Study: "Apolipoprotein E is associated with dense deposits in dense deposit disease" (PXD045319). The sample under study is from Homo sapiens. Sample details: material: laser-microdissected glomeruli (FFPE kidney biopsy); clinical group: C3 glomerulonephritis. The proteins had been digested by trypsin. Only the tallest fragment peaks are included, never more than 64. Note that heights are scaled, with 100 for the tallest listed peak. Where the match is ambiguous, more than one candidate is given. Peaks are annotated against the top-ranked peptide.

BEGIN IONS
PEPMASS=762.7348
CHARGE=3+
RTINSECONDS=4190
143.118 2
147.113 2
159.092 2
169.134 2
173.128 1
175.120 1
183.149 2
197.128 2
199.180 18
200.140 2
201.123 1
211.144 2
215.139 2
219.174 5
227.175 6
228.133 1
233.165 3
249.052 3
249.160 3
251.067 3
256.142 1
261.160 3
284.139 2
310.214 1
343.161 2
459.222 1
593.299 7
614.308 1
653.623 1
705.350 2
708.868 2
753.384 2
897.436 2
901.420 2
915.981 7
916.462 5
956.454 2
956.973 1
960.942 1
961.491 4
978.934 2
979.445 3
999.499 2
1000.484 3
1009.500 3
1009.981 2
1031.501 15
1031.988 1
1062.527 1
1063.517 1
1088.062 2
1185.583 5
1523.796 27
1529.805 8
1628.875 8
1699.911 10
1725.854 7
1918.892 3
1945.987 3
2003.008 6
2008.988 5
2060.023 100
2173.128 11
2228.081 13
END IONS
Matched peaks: 175.120 [y1]; 708.868 [y12++]; 1529.805 [y13]; 1628.875 [y14]; 1699.911 [y15]; 915.981 [y16++]; 1945.987 [y17]; 2003.008 [y18]; 2060.023 [y19]; 2173.128 [y20]; 227.175 [b2]; 999.499 [b19-NH3++]; 199.180 [a2]; 173.128 [internal LS-CO]; 201.123 [internal LS]; 228.133 [internal IGG]; 343.161 [internal IGGD]
Top candidate: IIGGDMAVLSEAELSRFPQPR [confident]
Theoretical neutral mass: 2285.1838 Da; Bonds covered: 10 of 20; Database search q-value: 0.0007; Protein: Papilin (PAPLN, O95428); Protein's organism: Homo sapiens